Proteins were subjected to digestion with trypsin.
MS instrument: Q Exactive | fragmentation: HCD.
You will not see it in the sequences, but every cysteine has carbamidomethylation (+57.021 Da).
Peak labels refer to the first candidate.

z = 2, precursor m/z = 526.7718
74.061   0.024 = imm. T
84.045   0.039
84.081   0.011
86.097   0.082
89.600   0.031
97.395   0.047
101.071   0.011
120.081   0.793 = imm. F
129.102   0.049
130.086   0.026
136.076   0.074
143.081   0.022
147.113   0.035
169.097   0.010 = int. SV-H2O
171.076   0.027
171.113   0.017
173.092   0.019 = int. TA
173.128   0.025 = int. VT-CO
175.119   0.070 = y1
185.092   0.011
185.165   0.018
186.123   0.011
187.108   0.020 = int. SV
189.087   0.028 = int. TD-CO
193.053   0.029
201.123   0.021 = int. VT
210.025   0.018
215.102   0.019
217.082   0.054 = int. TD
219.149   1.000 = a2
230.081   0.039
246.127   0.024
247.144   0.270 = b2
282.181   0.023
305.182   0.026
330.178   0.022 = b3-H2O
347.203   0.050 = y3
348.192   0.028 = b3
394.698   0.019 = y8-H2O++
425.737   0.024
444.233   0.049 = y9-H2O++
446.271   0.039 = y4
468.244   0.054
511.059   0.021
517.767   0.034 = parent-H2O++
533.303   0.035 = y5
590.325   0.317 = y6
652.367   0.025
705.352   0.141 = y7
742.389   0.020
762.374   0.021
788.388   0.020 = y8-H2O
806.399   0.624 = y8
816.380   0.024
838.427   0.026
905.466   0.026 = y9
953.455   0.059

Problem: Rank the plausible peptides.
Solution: FVTDGSVTAR
Confidence in the match: 99%

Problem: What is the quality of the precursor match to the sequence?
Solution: With a calculated m/z of 526.7722, the error comes to -0.7 ppm.